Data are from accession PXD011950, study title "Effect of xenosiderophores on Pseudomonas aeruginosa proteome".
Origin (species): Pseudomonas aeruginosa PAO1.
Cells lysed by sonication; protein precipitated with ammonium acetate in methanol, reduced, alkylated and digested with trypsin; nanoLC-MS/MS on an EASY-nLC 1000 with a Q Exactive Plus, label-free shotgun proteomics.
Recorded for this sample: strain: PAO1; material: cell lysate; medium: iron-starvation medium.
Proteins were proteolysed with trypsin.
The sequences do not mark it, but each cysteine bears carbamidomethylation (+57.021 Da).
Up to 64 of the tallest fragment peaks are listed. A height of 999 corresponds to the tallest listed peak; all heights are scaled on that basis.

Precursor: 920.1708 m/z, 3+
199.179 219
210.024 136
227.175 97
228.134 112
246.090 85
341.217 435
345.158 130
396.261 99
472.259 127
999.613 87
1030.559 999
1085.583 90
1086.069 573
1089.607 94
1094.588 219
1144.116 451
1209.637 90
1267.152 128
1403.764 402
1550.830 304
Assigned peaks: 1089.607 is y9 | 1403.764 is y12 | 1550.830 is y13 | 1030.559 is y18^2 | 1094.588 is y19^2 | 1144.116 is y20^2 | 1209.637 is y21^2 | 227.175 is b2 | 341.217 is b3 | 472.259 is b4 | 1085.583 is y19-H2O^2 | 1086.069 is y19-NH3^2 | 199.179 is a2 | 228.134 is internal LN | 246.090 is internal NM | 345.158 is internal NMV
Match: LLNMVQPDLALFGEKDFQQLAVIR
P(correct): 90%
Monoisotopic mass: 2757.4888 Da
Precursor error: +0.7 ppm
Explained intensity: 91%
Protein: Pantothenate synthetase (panC, Q9HV69)
Protein positions: 137-160
Neutral mass: 2757.491 Da
Order not fixed by the main ion series: P7-L11, G13-K15, D16-R24